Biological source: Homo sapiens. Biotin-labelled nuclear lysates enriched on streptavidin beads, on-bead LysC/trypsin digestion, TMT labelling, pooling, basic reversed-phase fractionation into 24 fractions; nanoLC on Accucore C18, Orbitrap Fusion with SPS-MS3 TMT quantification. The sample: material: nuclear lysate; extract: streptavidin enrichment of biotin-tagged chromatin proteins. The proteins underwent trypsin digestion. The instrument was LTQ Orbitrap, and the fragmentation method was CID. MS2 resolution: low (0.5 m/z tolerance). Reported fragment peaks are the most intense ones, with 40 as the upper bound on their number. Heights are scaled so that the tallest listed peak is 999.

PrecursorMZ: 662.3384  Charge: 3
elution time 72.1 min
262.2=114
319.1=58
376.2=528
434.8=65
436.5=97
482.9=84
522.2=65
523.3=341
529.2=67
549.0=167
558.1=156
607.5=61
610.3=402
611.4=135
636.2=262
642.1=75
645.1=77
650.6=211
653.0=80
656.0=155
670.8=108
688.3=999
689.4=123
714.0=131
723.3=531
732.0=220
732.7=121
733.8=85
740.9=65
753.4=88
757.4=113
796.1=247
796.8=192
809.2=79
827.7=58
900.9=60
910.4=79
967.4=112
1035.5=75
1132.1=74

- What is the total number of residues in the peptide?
  Its length is 13 residues.

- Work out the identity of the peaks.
  376.2 y1 +K(tmt) | 523.3 y2 +F | 262.2 y2++ | 610.3 y3 +S | 757.4 y4 +F | 436.5 y5++ +N | 809.2 b5 | 910.4 b6 +T | 967.4 b7 +G | 558.1 b8++ +F | 688.3 b10++ +NF | 732.0 b11++ +S | 529.2 y7-H2O++ | 723.3 b11-H2O++ | 611.4 y3 M+1

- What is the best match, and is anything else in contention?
  (tmt)-FDESTTGFNFSFK(tmt) (99%)

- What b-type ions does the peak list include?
  b5, b6, b7, b8, b10 and b11.

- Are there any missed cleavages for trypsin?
  Zero.